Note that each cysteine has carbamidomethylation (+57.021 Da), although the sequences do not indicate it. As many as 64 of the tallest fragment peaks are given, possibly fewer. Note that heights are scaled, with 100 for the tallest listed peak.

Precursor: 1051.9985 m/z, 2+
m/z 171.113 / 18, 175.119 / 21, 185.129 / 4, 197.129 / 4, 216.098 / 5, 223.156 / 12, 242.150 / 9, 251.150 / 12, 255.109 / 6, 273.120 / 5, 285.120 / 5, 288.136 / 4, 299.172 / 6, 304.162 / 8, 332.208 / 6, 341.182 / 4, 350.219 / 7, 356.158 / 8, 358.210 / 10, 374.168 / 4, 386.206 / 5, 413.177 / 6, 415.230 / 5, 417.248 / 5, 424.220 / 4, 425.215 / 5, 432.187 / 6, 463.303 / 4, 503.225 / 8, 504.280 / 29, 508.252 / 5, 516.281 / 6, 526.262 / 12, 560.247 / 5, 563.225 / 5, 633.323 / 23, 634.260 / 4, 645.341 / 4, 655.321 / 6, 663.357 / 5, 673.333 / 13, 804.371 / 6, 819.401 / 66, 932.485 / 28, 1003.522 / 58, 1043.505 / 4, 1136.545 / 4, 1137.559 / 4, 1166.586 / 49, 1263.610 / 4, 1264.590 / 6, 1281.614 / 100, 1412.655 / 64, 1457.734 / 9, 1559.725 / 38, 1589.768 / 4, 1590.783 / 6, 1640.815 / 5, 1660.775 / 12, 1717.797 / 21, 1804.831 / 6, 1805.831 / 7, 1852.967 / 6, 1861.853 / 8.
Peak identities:
y1 +R: 175.119
y2 +E: 304.162
y3 +L: 417.248
y4 +S: 504.280
y5 +E: 633.323
y6 +W: 819.401
y7 +I: 932.485
y8 +A: 1003.522
y9 +Y: 1166.586
y10 +N[Deamidated]: 1281.614
y11 +M: 1412.655
y12 +F: 1559.725
y13 +T: 1660.775
y14 +G: 1717.797
y15 +S: 1804.831
y16 +G: 1861.853
b2 +GI: 171.113
b3 +A: 242.150
b4 +G: 299.172
b5 +S: 386.206
y10-H2O: 1263.610
y10-NH3: 1264.590
b6-H2O: 425.215
b7-H2O: 526.262
b8-H2O: 673.333
b9-H2O: 804.371
a5: 358.210
internal-IA: 185.129
internal-AGS: 216.098
internal-AGSG: 273.120
y15 iso1: 1805.831
Candidates:
1. GIAGSGTFMN[Deamidated]YAIWESLER (confidence 99%)
PTMs: deamidation on N10
Elemental formula: C94H139N23O30S
Share of listed intensity explained: 78%
Bonds covered: 17 of 18
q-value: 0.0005
From protein: Antibiotic biosynthesis monooxygenase (GPY51_03270, A0A6L9JFV5)
Protein positions: 66-84
Organism: Photorhabdus laumondii
Order not shown by the fragments: G1-I2

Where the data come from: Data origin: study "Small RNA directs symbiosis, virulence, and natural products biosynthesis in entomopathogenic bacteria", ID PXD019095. The sample originates from Photorhabdus laumondii. The digestion used trypsin. The spectra were recorded on Q Exactive.